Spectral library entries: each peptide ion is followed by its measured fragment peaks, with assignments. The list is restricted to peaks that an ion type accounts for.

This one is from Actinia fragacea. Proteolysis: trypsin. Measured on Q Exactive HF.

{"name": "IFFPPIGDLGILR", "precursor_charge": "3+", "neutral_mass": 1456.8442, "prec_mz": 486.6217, "peakList": {"120.081": [0.306, "imm F"],"143.117": [0.033, "internal IG-CO"],"158.092": [0.032, "y1-NH3"],"171.112": [0.052, "internal IG"],"173.055": [0.028, "internal GD"],"175.118": [0.259, "y1"],"183.149": [0.127, "internal PI-CO"],"195.112": [0.039, "internal PP"],"201.122": [0.114, "internal DL-CO"],"211.143": [0.102, "internal PI"],"217.133": [0.072, "internal FP-CO"],"229.117": [0.030, "internal DL"],"233.164": [0.241, "a2"],"245.127": [0.073, "internal FP"],"261.159": [0.219, "b2"],"271.175": [0.139, "y2-NH3"],"284.196": [0.033, "internal LGI"],"286.137": [0.032, "internal IGD"],"288.202": [0.134, "y2"],"308.196": [0.163, "internal PPI"],"343.159": [0.038, "internal GDLG"],"365.216": [0.042, "internal PPIG"],"383.191": [0.099, "internal PIGD"],"401.286": [0.130, "y3"],"408.226": [0.121, "b3"],"441.279": [0.041, "y4-NH3"],"455.261": [0.085, "internal FPPI"],"458.307": [1.000, "y4"],"477.286": [0.131, "y9++"],"480.243": [0.498, "internal PPIGD"],"505.278": [0.222, "b4"],"525.817": [0.196, "y10++"],"571.389": [0.478, "y5"],"574.335": [0.085, "a5"],"602.330": [0.187, "b5"],"686.417": [0.126, "y6"],"725.425": [0.055, "y7-H2O"],"743.437": [0.548, "y7"],"856.525": [0.108, "y8"],"953.574": [0.151, "y9"]}}
Match confidence: firm, 99%

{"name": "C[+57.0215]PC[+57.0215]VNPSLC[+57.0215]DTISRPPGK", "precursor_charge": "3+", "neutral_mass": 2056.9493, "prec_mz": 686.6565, "peakList": {"129.102": [0.658, "y1-H2O"],"130.086": [0.223, "y1-NH3"],"133.043": [0.577, "a1"],"147.112": [0.539, "y1"],"258.090": [0.216, "b2"],"276.064": [0.196, "internal C[+57.0215]D"],"301.186": [0.231, "y3"],"377.111": [0.160, "internal C[+57.0215]DT"],"398.239": [0.285, "y4"],"418.119": [0.278, "b3"],"471.200": [0.169, "internal PC[+57.0215]VN"],"517.188": [0.196, "b4"],"554.339": [0.163, "y5"],"565.782": [0.163, "y10++"],"631.230": [0.724, "b5"],"641.370": [1.000, "y6"],"714.365": [0.357, "y13++"],"754.455": [0.458, "y7"],"797.302": [0.270, "b7-H2O"],"815.311": [0.220, "b7"],"855.500": [0.382, "y8"],"928.397": [0.234, "b8"],"970.529": [0.661, "y9"],"1130.557": [0.651, "y10"],"1243.640": [0.168, "y11"]}}
Match confidence: firm, 98%

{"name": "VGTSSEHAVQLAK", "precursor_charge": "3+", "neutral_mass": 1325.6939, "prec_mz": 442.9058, "peakList": {"101.071": [0.248, "imm Q"],"102.055": [0.100, "imm E"],"110.071": [0.269, "imm H"],"129.102": [1.000, "a2"],"130.086": [0.310, "y1-NH3"],"147.112": [0.643, "y1"],"157.097": [0.193, "b2"],"200.138": [0.112, "y2-H2O"],"201.123": [0.185, "y2-NH3"],"218.149": [0.228, "y2"],"331.234": [0.084, "y3"],"383.732": [0.128, "y7++"],"459.291": [0.079, "y4"],"491.768": [0.119, "y9++"],"535.283": [0.150, "y10++"],"558.358": [0.118, "y5"],"585.809": [0.134, "y11++"],"605.312": [0.260, "y12-H2O++"],"614.318": [0.290, "y12++"],"629.395": [0.195, "y6"],"766.453": [0.176, "y7"],"769.345": [0.081, "b8"]}}
Match confidence: firm, 99%

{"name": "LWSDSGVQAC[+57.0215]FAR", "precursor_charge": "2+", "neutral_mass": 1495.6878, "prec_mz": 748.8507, "peakList": {"101.071": [0.019, "imm Q"],"120.081": [0.027, "imm F"],"159.091": [0.206, "imm W"],"175.118": [0.096, "y1"],"203.066": [0.023, "internal SD"],"228.134": [0.021, "internal VQ"],"244.129": [0.020, "internal SGV"],"246.155": [0.047, "y2"],"272.175": [0.420, "a2"],"274.118": [0.022, "internal WS"],"290.097": [0.025, "internal SDS"],"300.170": [0.294, "b2"],"371.134": [0.016, "internal WSD-H2O"],"387.201": [0.033, "b3"],"389.144": [0.031, "internal WSD"],"393.223": [0.052, "y3"],"536.228": [0.017, "y4-NH3"],"553.253": [0.099, "y4"],"590.262": [0.020, "y11-H2O++"],"624.289": [0.194, "y5"],"735.318": [0.033, "y6-NH3"],"752.348": [0.297, "y6"],"851.413": [0.072, "y7"],"908.437": [0.242, "y8"],"995.468": [0.323, "y9"],"1093.478": [0.022, "y10-NH3"],"1110.496": [0.231, "y10"],"1179.517": [0.043, "y11-H2O"],"1180.515": [0.051, "y11-H2O isotope"],"1197.527": [1.000, "y11"],"1383.608": [0.032, "y12"]}}
Match confidence: firm, 99%

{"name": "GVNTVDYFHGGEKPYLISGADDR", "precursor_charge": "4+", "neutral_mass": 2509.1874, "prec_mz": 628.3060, "peakList": {"101.071": [0.029, "internal GA-CO"],"110.071": [0.131, "imm H"],"120.081": [0.208, "imm F"],"129.066": [0.029, "internal GA"],"129.102": [1.000, "a2"],"136.075": [0.139, "imm Y"],"157.096": [0.226, "b2"],"173.128": [0.107, "internal TV-CO"],"175.118": [0.155, "y1"],"188.102": [0.095, "internal NT-CO"],"198.087": [0.056, "internal NT-H2O"],"201.123": [0.058, "internal TV"],"216.097": [0.120, "internal NT"],"233.128": [0.074, "internal PY-CO"],"249.159": [0.061, "internal YL-CO"],"261.123": [0.067, "internal PY"],"271.139": [0.046, "b3"],"277.154": [0.036, "internal YL"],"290.145": [0.236, "y2"],"374.206": [0.049, "internal PYL"],"533.229": [0.122, "y5"],"538.932": [0.031, "y15+++"],"553.776": [0.038, "y10++"],"568.271": [0.031, "b6-H2O"],"620.261": [0.359, "y6"],"680.648": [0.039, "y18+++"],"713.672": [0.042, "y19+++"],"733.345": [0.215, "y7"],"739.363": [0.071, "y14++"],"807.895": [0.079, "y15++"],"846.429": [0.119, "y8"],"881.429": [0.053, "y16++"],"1009.493": [0.047, "y9"],"1020.473": [0.086, "y18++"],"1070.002": [0.040, "y19++"],"1106.545": [0.124, "y10"]}}
Match confidence: firm, 99%